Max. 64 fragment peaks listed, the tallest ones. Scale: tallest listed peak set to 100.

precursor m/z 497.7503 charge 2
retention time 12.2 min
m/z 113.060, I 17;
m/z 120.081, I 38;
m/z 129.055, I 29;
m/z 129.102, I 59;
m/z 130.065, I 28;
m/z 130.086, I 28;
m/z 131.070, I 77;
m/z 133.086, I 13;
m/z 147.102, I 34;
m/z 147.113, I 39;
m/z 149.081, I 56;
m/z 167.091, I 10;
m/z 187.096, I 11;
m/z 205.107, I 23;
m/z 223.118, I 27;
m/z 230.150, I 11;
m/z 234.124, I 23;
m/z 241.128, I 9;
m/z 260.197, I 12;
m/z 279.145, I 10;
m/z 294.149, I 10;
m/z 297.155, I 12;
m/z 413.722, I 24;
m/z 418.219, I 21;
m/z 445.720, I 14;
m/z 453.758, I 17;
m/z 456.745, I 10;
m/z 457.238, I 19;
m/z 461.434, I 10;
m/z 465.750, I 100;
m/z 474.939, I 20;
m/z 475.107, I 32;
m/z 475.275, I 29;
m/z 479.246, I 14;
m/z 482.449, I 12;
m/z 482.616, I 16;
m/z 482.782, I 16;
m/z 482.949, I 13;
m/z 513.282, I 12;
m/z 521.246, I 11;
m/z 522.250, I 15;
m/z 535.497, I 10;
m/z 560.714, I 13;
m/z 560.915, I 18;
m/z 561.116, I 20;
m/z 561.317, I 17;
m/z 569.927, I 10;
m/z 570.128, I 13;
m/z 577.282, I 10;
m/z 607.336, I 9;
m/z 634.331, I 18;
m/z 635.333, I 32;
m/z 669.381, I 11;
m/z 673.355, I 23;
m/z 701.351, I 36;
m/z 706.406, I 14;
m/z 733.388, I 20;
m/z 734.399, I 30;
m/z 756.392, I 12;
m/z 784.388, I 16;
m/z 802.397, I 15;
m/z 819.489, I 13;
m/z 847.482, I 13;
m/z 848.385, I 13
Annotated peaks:
m/z 147.113: y1 +K
m/z 294.149: y2 +M[Oxidation]
m/z 577.282: y4 +PW
m/z 733.388: y5 +R
m/z 418.219: b3 +NFR
m/z 701.351: b5 +PW
m/z 848.385: b6 +M[Oxidation]
m/z 129.102: y1-H2O
m/z 130.086: y1-NH3
m/z 230.150: y2-CH4SO
m/z 513.282: y4-CH4SO
m/z 669.381: y5-CH4SO
m/z 784.388: b6-CH4SO
m/z 234.124: a2
m/z 673.355: a5
m/z 465.750: precursor-CH4SO^2
m/z 120.081: F immonium
Putative IDs:
* NFRPWM[Oxidation]K, 98%
Molecular formula: C46H67N13O10S | Calculated monoisotopic mass: 993.4855 Da | Mass error: +0.6 ppm | Intensity explained: 34% | Cleavages seen: 4 of 6 | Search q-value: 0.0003 | From protein: Y-box protein (yps, O46173) | Residues: 148-154 | Species: Drosophila melanogaster | Observed mass: 993.486 Da

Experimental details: Sample origin: Drosophila melanogaster. Recorded for this sample: material: ovary; extract: streptavidin-enriched biotinylated peptides. Proteins were proteolysed with trypsin. Spectra were acquired by HCD fragmentation; the instrument was Orbitrap Eclipse.